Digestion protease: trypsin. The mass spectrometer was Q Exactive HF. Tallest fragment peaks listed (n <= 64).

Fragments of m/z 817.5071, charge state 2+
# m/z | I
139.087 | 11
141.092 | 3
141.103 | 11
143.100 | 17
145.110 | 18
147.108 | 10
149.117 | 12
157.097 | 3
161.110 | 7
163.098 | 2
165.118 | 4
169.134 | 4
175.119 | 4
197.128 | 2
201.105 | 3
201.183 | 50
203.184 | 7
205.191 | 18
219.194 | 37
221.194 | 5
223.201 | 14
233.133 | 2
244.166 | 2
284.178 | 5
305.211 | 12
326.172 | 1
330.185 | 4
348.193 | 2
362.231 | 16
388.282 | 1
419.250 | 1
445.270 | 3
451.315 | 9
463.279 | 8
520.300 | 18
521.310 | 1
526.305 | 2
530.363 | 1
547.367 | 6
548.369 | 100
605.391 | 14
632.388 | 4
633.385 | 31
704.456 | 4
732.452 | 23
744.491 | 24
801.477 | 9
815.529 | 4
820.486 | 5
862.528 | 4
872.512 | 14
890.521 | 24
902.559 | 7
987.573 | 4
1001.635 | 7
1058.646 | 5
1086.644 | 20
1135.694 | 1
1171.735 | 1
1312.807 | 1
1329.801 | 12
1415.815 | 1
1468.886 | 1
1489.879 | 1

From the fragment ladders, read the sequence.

Neutral precursor mass: 1633.000 Da, from m/z 817.5071 at charge 2+.

y ladder (C-terminus first), start = water + proton (19.018):
y1 451.315: +432.297 = K(+304.21)
y2 548.369: +97.054 = P
y4 744.491: +196.122 = a mass that would fit P + V
y5 815.529: +71.038 = A
y6 902.559: +87.030 = S
y7 1001.635: +99.076 = V
y9 1171.735: +170.100 = a mass that would fit A + V, or G + L/I
Beyond the last y ion, up to the whole peptide (MH+): 462.27 = a mass that would fit A + S, or G + T, after taking off the terminal +304.21

b series, N-terminal residue first, counted from a proton (1.007):
b1 362.231: +361.224 = G with the terminal +304.21
b2 463.279: +101.048 = T
b3 520.300: +57.021 = G
b4 633.385: +113.085 = L/I
b5 732.452: +99.067 = V
b7 890.521: +158.069 = a mass that would fit A + S, or G + T
b8 987.573: +97.052 = P
b9 1086.644: +99.071 = V
Final b -> MH+ less water: 529.35 = a mass that would fit K(+304.21) + P

The peptide matched here is [+304.2054]-GTGIVSAPVPK[+304.2054]; its mass is calculated as 1633.002 Da. The mass differences alone cannot distinguish L from I.

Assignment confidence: 99%
Ion assignments: y1 = 451.315 | y2 = 548.369 | y4 = 744.491 | y5 = 815.529 | y6 = 902.559 | y7 = 1001.635 | y9 = 1171.735 | b1 = 362.231 | b2 = 463.279 | b3 = 520.300 | b4 = 633.385 | b5 = 732.452 | b7 = 890.521 | b8 = 987.573 | b9 = 1086.644 | b2-H2O = 445.270 | b6-H2O = 801.477 | b7-H2O = 872.512 | a4 = 605.391 | a5 = 704.456 | a7 = 862.528 | a9 = 1058.646 | int(PV-CO) = 169.134 | int(PV) = 197.128 | intact tag = 305.211